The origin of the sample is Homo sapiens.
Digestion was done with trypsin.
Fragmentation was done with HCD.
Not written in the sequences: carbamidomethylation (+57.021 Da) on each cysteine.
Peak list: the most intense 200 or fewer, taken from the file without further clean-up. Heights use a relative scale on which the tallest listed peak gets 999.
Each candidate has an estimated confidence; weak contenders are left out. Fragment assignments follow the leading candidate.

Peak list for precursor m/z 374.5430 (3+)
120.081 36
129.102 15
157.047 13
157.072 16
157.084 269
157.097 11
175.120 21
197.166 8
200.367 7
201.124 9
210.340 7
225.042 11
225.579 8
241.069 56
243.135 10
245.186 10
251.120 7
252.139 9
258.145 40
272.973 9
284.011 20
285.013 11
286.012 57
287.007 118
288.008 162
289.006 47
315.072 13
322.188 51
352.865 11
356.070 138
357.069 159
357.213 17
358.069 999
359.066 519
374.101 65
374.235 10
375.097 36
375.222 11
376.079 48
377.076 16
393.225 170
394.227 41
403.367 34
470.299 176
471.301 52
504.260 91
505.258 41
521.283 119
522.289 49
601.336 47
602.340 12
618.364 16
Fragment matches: 175.12 y1 +R, 322.19 y2 +F, 393.23 y3 +A, 521.28 y4 +Q, 258.15 b2 +KE, 357.21 b3 +V, 470.30 b4 +I, 601.34 b5 +M, 504.26 y4-NH3, 120.08 imm F, 394.23 y3 isotope, 471.30 b4 isotope, 505.26 y4-NH3 isotope, 522.29 y4 isotope, 602.34 b5 isotope
Plausible peptides:
1. KEVIMQAFR, almost certain, 99%
PTMs: none; Elemental formula: C50H84N14O13S; Theoretical neutral mass: 1120.6063 Da; Matched intensity: 25%